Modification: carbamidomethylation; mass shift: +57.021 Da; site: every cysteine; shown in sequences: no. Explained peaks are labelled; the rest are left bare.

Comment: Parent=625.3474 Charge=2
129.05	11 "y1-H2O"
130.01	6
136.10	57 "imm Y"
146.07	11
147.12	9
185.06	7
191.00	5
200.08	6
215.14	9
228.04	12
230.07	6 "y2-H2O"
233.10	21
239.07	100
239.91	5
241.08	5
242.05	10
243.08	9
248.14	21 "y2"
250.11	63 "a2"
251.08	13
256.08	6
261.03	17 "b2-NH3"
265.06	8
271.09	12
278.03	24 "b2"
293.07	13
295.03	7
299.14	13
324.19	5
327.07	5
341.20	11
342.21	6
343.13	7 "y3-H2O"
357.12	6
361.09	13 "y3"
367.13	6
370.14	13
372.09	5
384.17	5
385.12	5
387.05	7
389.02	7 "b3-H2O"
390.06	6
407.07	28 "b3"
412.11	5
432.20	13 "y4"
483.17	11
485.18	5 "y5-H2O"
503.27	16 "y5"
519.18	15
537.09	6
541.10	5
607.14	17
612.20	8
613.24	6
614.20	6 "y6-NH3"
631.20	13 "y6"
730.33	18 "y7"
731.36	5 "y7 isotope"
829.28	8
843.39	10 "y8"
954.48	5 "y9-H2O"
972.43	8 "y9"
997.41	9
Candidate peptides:
1. NYEIVQAAITK (high, 99%)
Elemental formula: C56H92N14O18
Monoisotopic mass: 1248.6714 Da
Share of listed intensity explained: 44%
Bond coverage: 8 of 10
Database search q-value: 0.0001
Order taken from the database: N1-Y2, T10-K11

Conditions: Species in the dataset: Vibrio cholerae O1 biovar El Tor str. N16961 and Vibrio phage ICP1_2006_E. The sample: strain: ICP1_2006_Dha_E deltaCRISPR deltacas2-3; material: purified ICP1 virions; genotype: PLE-negative host; treatment: infection with ICP1_2006_Dha_E deltaCRISPR deltacas2-3 at MOI 2.5. Cleavage enzyme: trypsin. Measured on Orbitrap Fusion Lumos (HCD). Fragments were measured at unit resolution, so match them within 0.5 m/z.